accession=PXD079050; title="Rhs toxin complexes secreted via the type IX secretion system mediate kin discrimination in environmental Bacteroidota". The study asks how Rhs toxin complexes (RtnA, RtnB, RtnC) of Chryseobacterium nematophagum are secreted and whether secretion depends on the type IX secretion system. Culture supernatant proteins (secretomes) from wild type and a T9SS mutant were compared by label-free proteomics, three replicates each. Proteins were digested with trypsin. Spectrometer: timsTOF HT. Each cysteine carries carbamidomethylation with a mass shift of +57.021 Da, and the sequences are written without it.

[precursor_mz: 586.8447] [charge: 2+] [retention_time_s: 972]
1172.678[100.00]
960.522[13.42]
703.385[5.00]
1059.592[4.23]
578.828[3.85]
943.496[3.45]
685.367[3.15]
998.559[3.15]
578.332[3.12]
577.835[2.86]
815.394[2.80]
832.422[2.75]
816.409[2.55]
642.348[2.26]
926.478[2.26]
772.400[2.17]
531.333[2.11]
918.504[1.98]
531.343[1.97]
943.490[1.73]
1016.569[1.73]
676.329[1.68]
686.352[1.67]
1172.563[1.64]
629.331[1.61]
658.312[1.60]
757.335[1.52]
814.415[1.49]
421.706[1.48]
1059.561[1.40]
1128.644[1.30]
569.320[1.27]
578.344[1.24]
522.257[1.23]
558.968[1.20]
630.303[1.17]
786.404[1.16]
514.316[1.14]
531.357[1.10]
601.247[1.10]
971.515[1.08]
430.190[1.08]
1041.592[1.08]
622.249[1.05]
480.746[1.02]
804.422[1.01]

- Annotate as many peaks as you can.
  internal-KEGD = 430.190 | y4-NH3 = 514.316 | y4 = 531.333 | prec-H2O++ = 577.835 | prec-NH3++ = 578.332 | y5-NH3 = 629.331 | b6 = 642.348 | y6-H2O = 685.367 | y6-NH3 = 686.352 | y6 = 703.385 | y7-H2O = 814.415 | y7-NH3 = 815.394 | y7 = 832.422 | y8-NH3 = 943.496 | y8 = 960.522 | b9 = 998.559 | y9-H2O = 1041.592 | y9 = 1059.592 | prec = 1172.678

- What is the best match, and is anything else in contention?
  #1 LVKEGDTVRR (99%)

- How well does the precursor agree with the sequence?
  The expected m/z is 586.8409, making the error +6.4 ppm.